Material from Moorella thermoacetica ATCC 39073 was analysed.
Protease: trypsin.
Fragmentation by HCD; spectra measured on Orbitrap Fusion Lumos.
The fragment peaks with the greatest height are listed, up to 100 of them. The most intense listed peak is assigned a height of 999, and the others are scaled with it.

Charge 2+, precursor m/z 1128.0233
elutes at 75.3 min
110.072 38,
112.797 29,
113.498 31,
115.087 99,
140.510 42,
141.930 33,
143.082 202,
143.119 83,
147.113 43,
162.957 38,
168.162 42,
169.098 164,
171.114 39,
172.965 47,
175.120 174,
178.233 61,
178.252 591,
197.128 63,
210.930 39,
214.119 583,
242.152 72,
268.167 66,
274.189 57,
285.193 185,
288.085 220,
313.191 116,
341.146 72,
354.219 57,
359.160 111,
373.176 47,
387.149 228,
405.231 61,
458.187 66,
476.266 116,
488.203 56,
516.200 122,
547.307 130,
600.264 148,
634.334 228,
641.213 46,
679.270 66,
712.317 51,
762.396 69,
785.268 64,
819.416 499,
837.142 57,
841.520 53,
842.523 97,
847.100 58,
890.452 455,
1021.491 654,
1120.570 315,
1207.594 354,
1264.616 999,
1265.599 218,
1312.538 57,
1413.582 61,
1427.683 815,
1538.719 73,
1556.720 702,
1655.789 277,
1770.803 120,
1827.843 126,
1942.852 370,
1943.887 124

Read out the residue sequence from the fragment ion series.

For the precursor at m/z 1128.0233 in charge state 2+, the neutral mass is 2254.032 Da.

y series from the C-terminal end, starting value H2O + H+ (19.018):
y1 175.120: +156.102 = R
y2 274.189: +99.069 = V
y3 405.231: +131.042 = M
y4 476.266: +71.035 = A
y5 547.307: +71.041 = A
y6 634.334: +87.027 = S
y7 762.396: +128.062 = Q
y8 819.416: +57.020 = G
y9 890.452: +71.036 = A
y10 1021.491: +131.039 = M
y11 1120.570: +99.079 = V
y12 1207.594: +87.024 = S
y13 1264.616: +57.022 = G
y14 1427.683: +163.067 = Y
y15 1556.720: +129.037 = E
y16 1655.789: +99.069 = V
y17 1770.803: +115.014 = D
y18 1827.843: +57.040 = G
y19 1942.852: +115.009 = D
Subtracting the last y ion from MH+: 312.19 = perhaps R + R

b fragments, read from the N-terminus, starting with one proton (1.007):
b2 143.082: +142.075 = perhaps A + A
b3 214.119: +71.037 = A
b4 313.191: +99.072 = V
b 600.264: +287.073 = an open gap

What the steps support is [142.075]AVDGDVEYGSVMAGQSAAMVR; they leave the rest open.

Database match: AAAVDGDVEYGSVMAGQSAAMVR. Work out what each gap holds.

- AA: calculated 142.074, observed 142.075
Total: 2254.036 Da calculated, 2254.032 Da from the precursor.

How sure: 99%
Annotated peaks: y13 at 1264.616 | y14 at 1427.683 | y15 at 1556.720 | y10 at 1021.491 | b3 at 214.119 | y8 at 819.416 | y9 at 890.452 | y19 at 1942.852 | y12 at 1207.594 | y11 at 1120.570 | y16 at 1655.789 | VDGD internal at 387.149 | y6 at 634.334 | DGD internal at 288.085 | b2 at 143.082 | a4 at 285.193 | y1 at 175.120 | b7 at 600.264 | y5 at 547.307 | y18 at 1827.843 | y17 at 1770.803 | y4 at 476.266 | b4 at 313.191 | a2 at 115.087 | AV-CO internal at 143.119 | y15-H2O at 1538.719 | AAV internal at 242.152 | y7 at 762.396 | y3 at 405.231 | y2 at 274.189 | AV internal at 171.114